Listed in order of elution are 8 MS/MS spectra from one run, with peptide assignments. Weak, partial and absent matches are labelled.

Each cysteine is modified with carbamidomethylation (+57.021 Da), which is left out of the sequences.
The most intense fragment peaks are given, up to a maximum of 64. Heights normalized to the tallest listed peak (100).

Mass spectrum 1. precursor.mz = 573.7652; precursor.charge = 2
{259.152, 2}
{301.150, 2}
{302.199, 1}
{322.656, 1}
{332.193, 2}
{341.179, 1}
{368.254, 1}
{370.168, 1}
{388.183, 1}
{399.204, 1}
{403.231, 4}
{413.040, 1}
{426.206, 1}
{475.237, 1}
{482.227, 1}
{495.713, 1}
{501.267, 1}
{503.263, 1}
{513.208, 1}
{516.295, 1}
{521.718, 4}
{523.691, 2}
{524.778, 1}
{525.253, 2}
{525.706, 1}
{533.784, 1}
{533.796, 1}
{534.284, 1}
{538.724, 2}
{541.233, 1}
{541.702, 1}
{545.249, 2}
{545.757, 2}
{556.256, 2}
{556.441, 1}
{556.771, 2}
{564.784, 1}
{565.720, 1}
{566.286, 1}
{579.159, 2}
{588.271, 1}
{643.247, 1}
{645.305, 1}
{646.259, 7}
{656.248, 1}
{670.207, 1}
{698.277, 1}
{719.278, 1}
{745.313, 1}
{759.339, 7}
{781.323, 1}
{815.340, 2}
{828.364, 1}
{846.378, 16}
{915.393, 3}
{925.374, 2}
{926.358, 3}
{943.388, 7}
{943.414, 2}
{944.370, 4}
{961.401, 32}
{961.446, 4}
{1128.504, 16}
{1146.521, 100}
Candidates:
1. GKDSLY(ph)AQGK (very high, 99%)
Modifications: phosphorylation on Y6
Theoretical neutral mass: 1145.5118 Da
Precursor error: +3.5 ppm
Bond coverage: 8 of 9
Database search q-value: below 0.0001
Interpreted peaks:
301.150  b3
332.193  y3
370.168  b4-H2O
388.183  b4
403.231  y4
501.267  b5
524.778  precursor-H3PO4++
545.249  y9++
646.259  y5
759.339  y6
815.340  b7
828.364  y7-H2O
846.378  y7
915.393  a8
925.374  b8-H2O
926.358  b8-NH3
943.388  b8
944.370  y8-NH3
961.401  y8
1146.521  precursor

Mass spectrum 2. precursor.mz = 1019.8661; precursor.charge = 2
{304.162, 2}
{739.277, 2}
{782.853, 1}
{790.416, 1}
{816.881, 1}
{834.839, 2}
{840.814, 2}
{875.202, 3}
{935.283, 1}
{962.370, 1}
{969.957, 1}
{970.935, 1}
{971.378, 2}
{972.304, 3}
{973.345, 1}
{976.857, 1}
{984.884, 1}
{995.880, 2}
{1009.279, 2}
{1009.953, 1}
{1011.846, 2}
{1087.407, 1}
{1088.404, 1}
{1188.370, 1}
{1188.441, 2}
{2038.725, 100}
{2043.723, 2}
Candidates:
1. YDDYRDY(ph)DS(ph)PERER (very low, 25%)
2. YDDY(ph)RDY(ph)DSPERER (very low, 15%)
3. YDDY(ph)RDYDS(ph)PERER (very low, 15%)
4. none of these (low, 45%)
The peaks do not settle the modification site.
Interpreted peaks for the first candidate:
304.162  y2
2038.725  precursor

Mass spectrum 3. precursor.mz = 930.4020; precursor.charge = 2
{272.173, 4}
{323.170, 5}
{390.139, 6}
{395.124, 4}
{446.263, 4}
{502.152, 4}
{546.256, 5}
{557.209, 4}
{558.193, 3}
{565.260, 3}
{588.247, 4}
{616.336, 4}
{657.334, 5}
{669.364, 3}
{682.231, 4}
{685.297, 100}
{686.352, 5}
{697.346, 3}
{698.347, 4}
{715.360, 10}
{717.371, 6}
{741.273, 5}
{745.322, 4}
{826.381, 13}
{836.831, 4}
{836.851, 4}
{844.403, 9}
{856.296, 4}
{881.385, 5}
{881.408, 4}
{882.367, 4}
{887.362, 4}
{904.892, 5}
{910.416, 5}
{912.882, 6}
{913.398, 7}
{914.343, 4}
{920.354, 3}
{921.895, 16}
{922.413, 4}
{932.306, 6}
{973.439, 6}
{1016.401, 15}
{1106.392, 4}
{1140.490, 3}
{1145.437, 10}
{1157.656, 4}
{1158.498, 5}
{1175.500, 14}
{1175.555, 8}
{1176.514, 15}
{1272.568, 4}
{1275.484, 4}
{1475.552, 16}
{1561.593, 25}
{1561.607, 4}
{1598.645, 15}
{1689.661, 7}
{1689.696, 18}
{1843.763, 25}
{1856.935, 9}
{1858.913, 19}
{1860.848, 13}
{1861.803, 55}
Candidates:
1. VATLNSEEESDPPTY(ph)K (very high, 98%)
Modifications: phosphorylation on Y15
Theoretical neutral mass: 1858.7874 Da
Precursor error: +1.1 ppm
Bond coverage: 8 of 15
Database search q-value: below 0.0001
Interpreted peaks:
390.139  y2
588.247  y4
685.297  y5
697.346  b7-H2O
698.347  b7-NH3
715.360  b7
826.381  b8-H2O
836.831  y14-NH3++
844.403  b8
881.408  precursor-H3PO4++
887.362  y7
921.895  precursor-NH3++
973.439  b9
1016.401  y8
1145.437  y9
1158.498  b11-NH3
1175.500  b11
1272.568  b12
1475.552  y12
1689.696  y14

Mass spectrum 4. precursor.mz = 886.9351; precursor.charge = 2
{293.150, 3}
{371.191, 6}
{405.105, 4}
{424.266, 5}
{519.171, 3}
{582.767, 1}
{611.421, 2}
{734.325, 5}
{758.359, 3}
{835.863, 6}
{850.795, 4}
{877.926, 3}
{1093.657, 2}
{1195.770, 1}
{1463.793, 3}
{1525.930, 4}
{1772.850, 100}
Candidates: no reliable match

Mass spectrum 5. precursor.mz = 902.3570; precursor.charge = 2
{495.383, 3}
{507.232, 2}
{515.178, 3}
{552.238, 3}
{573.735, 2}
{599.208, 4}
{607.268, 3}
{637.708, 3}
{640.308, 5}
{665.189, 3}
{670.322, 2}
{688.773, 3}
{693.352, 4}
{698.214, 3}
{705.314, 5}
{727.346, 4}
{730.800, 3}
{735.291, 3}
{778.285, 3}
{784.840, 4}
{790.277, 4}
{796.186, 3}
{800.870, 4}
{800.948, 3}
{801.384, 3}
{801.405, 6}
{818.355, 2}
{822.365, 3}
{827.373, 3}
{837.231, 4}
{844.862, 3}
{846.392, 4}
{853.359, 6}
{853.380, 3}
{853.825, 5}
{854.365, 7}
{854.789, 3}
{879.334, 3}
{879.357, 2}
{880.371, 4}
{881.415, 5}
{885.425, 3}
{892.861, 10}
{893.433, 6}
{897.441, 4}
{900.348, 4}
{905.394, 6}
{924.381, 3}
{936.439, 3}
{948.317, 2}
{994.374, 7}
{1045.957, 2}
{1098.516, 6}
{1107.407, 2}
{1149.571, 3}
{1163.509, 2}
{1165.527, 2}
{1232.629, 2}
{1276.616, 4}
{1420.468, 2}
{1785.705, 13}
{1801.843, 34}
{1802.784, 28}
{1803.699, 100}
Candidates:
1. LLSAS(ph)EEDENMGGEDK (very low, 35%)
2. LLS(ph)ASEEDENMGGEDK (very low, 20%)
3. none of these (low, 45%)
The peaks do not settle the modification site.
Interpreted peaks for the first candidate:
552.238  b5
827.373  b8-H3PO4
853.359  precursor-H3PO4++
879.357  y8
994.374  y9
1803.699  precursor

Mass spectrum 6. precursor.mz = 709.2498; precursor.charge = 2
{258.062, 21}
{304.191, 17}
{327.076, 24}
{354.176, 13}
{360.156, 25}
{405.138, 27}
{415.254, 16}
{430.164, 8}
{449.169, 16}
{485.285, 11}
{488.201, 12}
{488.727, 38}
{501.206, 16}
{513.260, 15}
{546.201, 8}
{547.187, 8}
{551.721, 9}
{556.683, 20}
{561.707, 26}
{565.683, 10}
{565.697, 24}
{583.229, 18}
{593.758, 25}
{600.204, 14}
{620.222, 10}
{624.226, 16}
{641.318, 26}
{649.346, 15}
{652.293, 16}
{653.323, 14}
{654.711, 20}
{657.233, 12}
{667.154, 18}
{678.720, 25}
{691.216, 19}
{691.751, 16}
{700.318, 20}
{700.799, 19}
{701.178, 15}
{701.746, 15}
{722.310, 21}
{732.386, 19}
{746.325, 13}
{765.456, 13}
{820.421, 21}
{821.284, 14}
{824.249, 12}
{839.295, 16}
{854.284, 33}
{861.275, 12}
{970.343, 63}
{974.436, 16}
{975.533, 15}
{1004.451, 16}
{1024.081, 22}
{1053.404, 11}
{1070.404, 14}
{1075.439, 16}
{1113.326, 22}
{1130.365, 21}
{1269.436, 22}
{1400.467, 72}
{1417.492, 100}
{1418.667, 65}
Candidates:
1. WTCMEYY(ph)ER (high, 90%)
Modifications: phosphorylation on Y7
Theoretical neutral mass: 1416.4880 Da
Precursor error: -2.1 ppm
Bond coverage: 4 of 8
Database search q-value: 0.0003
Interpreted peaks:
547.187  y3
556.683  y7-H2O++
565.683  y7++
821.284  y5-H2O
839.295  y5
970.343  y6
1113.326  y7-NH3
1130.365  y7
1417.492  precursor

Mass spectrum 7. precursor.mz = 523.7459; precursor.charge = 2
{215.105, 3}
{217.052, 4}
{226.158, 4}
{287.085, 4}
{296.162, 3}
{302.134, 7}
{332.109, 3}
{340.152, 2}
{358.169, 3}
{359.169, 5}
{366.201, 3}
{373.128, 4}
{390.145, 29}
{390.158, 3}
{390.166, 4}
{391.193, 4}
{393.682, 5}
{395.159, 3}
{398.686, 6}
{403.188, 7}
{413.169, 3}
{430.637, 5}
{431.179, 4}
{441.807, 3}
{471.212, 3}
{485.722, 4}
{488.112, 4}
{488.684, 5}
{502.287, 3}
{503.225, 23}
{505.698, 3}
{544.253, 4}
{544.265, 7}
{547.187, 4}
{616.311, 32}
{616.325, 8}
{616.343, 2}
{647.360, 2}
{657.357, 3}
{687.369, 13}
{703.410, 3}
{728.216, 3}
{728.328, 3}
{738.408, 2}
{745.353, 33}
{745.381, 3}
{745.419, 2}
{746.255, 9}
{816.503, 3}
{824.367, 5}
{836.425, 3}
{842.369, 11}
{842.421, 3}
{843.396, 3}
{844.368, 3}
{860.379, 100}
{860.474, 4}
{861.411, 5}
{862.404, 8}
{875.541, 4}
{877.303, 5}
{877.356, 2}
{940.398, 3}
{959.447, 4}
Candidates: unknown

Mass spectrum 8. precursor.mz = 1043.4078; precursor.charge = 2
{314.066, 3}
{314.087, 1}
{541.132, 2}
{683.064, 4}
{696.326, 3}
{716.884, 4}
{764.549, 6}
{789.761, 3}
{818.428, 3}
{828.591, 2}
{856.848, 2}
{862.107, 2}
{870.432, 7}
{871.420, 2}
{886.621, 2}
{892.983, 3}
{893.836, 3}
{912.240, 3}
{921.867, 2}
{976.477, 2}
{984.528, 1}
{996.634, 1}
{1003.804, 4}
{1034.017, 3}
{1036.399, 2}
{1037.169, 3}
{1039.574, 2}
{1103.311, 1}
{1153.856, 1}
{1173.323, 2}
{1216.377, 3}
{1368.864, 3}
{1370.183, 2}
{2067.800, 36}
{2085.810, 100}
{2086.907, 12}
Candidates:
1. EDESY(ph)GY(ph)VLPNHMMLK (low, 40%)
2. EDES(ph)YGY(ph)VLPNHMMLK (very low, 10%)
3. EDES(ph)Y(ph)GYVLPNHMMLK (very low, 5%)
4. none of these (low, 45%)
The peaks do not settle the modification site.
Interpreted peaks for the first candidate:
856.848  y13++
870.432  y7
1103.311  b8
1216.377  b9
2085.810  precursor

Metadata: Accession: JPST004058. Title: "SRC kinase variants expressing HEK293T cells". The sample was sourced from Homo sapiens. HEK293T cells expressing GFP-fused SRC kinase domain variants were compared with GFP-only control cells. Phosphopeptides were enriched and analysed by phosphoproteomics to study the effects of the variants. Sample conditions: strain: HEK293T; material: cell lysate; extract: TiO2 phosphopeptide enrichment. The protease used was trypsin.